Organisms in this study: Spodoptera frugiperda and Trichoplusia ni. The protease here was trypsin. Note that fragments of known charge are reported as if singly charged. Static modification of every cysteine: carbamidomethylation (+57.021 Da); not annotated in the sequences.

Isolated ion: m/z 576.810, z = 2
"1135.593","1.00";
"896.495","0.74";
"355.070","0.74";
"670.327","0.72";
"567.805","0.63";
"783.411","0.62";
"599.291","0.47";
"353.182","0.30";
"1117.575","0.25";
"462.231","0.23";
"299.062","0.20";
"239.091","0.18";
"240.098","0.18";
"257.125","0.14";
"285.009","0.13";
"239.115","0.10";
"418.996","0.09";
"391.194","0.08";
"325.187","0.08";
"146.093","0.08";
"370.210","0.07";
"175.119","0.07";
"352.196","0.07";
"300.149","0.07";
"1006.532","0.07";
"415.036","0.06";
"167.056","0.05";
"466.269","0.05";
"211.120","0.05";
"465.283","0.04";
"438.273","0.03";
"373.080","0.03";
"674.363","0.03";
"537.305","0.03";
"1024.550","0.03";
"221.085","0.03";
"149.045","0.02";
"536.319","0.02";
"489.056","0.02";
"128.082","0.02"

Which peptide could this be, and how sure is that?
QQLLAHASER, 0.99

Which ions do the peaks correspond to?
175.119 is y_1+ | 239.115 is b_2-H2O+ | 240.098 is b_2-NH3+ | 257.125 is b_2+ | 300.149 is y_5++ | 352.196 is b_3-H2O+ | 353.182 is b_3-NH3+ | 370.210 is b_3+ | 391.194 is y_3+ | 462.231 is y_4+ | 465.283 is b_4-H2O+ | 466.269 is b_4-NH3+ | 536.319 is b_5-H2O+ | 537.305 is b_5-NH3+ | 567.805 is precursor-H2O++ | 599.291 is y_5+ | 670.327 is y_6+ | 674.363 is b_6-NH3+ | 783.411 is y_7+ | 896.495 is y_8+ | 1024.550 is y_9+

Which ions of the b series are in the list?
b2 and b3.

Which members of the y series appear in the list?
y1, y3, y4, y5, y6, y7, y8 and y9.

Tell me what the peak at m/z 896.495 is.
m/z: 896.495 | Ion: y_8+ | Description: the last 8 residues (LLAHASER), charge 1+

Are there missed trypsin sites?
Zero.